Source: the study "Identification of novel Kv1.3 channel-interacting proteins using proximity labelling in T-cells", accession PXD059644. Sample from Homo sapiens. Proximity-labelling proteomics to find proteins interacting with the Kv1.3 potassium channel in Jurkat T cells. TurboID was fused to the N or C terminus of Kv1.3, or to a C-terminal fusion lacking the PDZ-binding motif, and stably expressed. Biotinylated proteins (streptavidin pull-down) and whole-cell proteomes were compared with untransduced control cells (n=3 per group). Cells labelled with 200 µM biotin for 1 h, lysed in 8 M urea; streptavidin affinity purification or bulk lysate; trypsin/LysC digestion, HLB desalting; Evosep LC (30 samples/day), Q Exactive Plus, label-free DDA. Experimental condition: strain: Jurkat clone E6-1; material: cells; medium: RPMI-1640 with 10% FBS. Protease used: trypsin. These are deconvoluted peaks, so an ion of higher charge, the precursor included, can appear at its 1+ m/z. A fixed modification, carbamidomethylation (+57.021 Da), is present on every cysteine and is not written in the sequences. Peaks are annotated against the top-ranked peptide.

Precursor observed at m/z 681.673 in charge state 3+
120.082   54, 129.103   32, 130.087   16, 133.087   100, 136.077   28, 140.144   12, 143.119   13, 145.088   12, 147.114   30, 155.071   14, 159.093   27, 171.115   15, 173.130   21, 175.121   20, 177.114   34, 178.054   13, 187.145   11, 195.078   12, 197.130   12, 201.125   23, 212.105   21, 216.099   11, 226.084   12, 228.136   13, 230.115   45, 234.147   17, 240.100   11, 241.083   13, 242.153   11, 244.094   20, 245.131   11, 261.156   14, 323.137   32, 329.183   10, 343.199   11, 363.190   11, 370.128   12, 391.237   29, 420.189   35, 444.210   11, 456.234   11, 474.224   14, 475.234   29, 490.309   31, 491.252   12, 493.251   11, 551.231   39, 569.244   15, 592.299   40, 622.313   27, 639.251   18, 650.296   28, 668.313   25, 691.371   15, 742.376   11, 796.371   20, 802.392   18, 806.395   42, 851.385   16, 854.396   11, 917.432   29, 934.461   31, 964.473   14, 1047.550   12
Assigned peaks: 147.114 [y1 +K] | 234.147 [y2 +S] | 363.190 [y3 +E] | 491.252 [y4 +Q] | 592.299 [y5 +T] | 691.371 [y6 +V] | 806.395 [y7 +D] | 934.461 [y8 +Q] | 1047.550 [y9 +I] | 569.244 [b5] | 668.313 [b6 +V] | 796.371 [b7 +Q] | 129.103 [y1-H2O] | 130.087 [y1-NH3] | 474.224 [y4-NH3] | 917.432 [y8-NH3] | 323.137 [b3-H2O] | 420.189 [b4-H2O] | 551.231 [b5-H2O] | 650.296 [b6-H2O] | 329.183 [internal QLS] | 444.210 [internal SIQD] | 456.234 [internal PMVQ]
Proposed sequence: EPNPMVQLSIQDVTQESK (0.98)
PTMs: none
Protein's organism: Homo sapiens
Measured neutral mass: 2041.997 Da